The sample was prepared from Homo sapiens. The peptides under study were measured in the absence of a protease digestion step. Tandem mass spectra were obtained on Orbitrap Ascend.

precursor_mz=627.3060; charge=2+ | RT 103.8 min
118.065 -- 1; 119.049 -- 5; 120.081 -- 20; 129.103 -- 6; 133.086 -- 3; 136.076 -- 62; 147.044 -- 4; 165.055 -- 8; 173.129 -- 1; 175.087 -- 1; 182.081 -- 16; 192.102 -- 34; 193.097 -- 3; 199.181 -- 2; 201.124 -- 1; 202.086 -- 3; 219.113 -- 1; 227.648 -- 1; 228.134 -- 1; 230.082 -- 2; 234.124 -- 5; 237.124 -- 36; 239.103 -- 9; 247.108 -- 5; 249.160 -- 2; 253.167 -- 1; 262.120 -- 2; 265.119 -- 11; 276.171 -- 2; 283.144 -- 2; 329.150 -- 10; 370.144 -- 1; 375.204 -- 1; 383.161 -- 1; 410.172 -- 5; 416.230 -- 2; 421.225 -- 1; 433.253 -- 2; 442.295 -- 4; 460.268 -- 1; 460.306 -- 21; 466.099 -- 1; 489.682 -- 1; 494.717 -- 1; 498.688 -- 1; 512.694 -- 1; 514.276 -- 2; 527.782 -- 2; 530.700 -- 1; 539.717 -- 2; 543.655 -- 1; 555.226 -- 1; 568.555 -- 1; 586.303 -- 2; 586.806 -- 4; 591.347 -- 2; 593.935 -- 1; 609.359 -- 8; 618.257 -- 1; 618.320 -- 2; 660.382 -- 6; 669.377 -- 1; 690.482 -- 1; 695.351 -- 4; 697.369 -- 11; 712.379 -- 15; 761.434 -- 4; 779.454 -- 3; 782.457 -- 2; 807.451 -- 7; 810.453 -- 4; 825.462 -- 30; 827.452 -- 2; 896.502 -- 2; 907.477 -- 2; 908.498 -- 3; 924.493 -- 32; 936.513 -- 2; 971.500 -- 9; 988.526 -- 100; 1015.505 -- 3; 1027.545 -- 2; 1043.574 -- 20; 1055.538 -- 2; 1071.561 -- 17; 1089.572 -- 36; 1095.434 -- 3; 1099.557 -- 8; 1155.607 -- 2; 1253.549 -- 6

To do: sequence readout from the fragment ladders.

The precursor appears at m/z 627.3060 with charge 2+; its neutral mass is 1252.597 Da.

y ladder from the C-terminus, baseline water + proton = 19.018:
y1 182.081: +163.063 = Y
y2 239.103: +57.022 = G
y3 370.144: +131.041 = M
y5 555.226: +185.082 = a gap that may be A + N, or G + Q (this step gives no order)
MH+ exceeds the last y ion by 698.38, corresponding to residues not identified by this step

b ladder, starting at 1.007 for a proton, read from the N-terminus:
b2 276.171: +275.164 = a gap that may be F + K (this step gives no order)
b4 586.303: +310.132 = a gap that may be F + Y (this step gives no order)
b6 827.452: +241.149 = a gap that may be L/I + Q (this step gives no order)
b8 1015.505: +188.053 = a gap that may be G + M (this step gives no order)
Interval from the last b ion to the full peptide (MH+ less H2O): 220.09 = a gap that may be G + Y (this step gives no order)

Joining the ladders at b 586.303 and y 555.226: 113.08 = L/I
Joining the ladders at b 827.452 and y 555.226: 128.07 = Q
Joining the ladders at b 827.452 and y 370.144: 57.02 = G

Sequence with mass gaps: <gap 275.164><gap 310.132>LQGMGY. Each L may be isoleucine.

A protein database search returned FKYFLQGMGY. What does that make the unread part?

FK weighs 275.163, for the gap of 275.164.
YF weighs 310.132, for the gap of 310.132.
Calculated mass 1252.595 Da; observed 1252.597 Da.

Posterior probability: 99%
Ions assigned:
182.081	y1 +Y
239.103	y2 +G
370.144	y3 +M
555.226	y5 +QG
276.171	b2 +FK
586.303	b4 +YF
827.452	b6 +LQ
1015.505	b8 +GM
421.225	b3-18
120.081	imm(F)
136.076	imm(Y)
Probably co-isolated: YTYLRINFY, 2+, precursor 626.82. Ions: b2 265.119, y2 329.150, b5 697.369, y5 712.379, b6 810.453, y6 825.462, b7 924.493, y7 988.526, b8 1071.561, y8 1089.572